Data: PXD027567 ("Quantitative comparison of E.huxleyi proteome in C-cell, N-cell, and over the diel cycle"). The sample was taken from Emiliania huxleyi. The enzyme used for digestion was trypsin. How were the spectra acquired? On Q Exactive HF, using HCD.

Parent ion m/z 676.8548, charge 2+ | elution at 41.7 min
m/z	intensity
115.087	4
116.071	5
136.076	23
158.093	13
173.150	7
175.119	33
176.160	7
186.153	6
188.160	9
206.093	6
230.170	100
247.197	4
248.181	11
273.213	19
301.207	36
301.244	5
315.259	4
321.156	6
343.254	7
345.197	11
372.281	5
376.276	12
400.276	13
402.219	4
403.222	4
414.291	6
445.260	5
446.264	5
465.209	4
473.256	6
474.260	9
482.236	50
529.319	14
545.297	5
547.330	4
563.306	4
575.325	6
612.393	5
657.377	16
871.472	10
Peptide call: [TMT6plex]-AVEQVDSGYR - 99%
PTMs: a TMT 6/10/11-plex tag on the N-terminus
Molecular formula: C55[13C]4H94N15[15N]O20
Monoisotopic mass: 1351.6935 Da
Matched intensity: 68%
Precursor neutral mass: 1351.695 Da
Assigned peaks:
- 136.08: imm Y
- 158.09: y1-NH3
- 175.12: y1
- 230.17: tag ion
- 273.21: a1
- 301.21: b1
- 321.16: y2-NH3
- 372.28: a2
- 400.28: b2
- 465.21: y4-NH3
- 482.24: y4
- 529.32: b3
- 657.38: b4
- 871.47: b6